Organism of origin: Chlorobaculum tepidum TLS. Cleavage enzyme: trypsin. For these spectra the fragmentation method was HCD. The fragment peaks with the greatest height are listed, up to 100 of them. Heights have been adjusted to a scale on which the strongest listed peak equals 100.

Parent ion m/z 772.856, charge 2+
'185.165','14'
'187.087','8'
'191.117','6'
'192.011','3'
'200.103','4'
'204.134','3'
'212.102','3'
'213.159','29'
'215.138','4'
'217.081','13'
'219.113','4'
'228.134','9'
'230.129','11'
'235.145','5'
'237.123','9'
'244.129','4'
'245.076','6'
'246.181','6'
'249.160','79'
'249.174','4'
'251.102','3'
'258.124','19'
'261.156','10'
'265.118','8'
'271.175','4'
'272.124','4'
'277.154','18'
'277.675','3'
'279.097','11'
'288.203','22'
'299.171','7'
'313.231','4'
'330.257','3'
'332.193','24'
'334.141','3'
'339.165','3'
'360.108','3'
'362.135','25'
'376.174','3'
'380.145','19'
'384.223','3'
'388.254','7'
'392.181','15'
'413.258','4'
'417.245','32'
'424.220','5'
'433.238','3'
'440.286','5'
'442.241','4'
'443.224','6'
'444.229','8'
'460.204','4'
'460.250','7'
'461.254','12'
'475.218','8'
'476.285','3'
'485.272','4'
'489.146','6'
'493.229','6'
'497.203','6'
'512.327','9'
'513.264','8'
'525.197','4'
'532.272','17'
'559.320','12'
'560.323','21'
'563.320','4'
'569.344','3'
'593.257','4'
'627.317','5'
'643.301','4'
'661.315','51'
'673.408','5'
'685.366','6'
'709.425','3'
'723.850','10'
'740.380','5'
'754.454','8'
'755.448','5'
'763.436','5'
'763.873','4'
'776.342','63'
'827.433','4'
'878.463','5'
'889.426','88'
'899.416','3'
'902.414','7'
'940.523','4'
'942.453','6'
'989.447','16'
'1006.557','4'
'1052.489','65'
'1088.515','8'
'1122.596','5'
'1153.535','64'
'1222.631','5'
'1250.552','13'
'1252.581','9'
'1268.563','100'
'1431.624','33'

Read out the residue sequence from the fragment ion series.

Precursor m/z 772.856 at 2+ works out to 1543.697 Da neutral mass.

The y series goes from the C-terminus, and its starting value is water plus a proton (19.018):
y2 288.203: +269.185 = tentatively L/I + R, order unknown
y3 417.245: +129.042 = E
y4 532.272: +115.027 = D
y5 661.315: +129.043 = E
y6 776.342: +115.027 = D
y7 889.426: +113.084 = L/I
y8 1052.489: +163.063 = Y
y9 1153.535: +101.046 = T
y10 1268.563: +115.028 = D
y11 1431.624: +163.061 = Y
Intact peptide (MH+) less the final y ion: 113.08 = L/I

b series read N-terminus first; origin at a proton (1.007):
b2 277.154: +276.147 = tentatively L/I + Y, order unknown
b3 392.181: +115.027 = D
b4 493.229: +101.048 = T

Combined: LYDTYLDEDE[269.185 Da]. These steps give only the mass of each gap. L = Leu or Ile.

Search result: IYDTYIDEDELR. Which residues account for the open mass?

Gap 269.185 -> LR (269.185)
Calculated mass 1543.704 Da; observed 1543.697 Da.

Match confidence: 99%
Interpreted peaks: internal DT (217.081) | internal TY-CO (237.123) | internal DE (245.076) | a2 (249.160) | internal YD-CO (251.102) | internal TY (265.118) | y2-NH3 (271.175) | b2 (277.154) | internal YD (279.097) | y2 (288.203) | internal YDT-H2O (362.135) | internal YDT (380.145) | b3 (392.181) | y3 (417.245) | b4-H2O (475.218) | internal DEDE (489.146) | b4 (493.229) | y4 (532.272) | y5-H2O (643.301) | y5 (661.315) | y6 (776.342) | y7 (889.426) | y8 (1052.489) | y9 (1153.535) | y10-H2O (1250.552) | y10 (1268.563) | y11 (1431.624)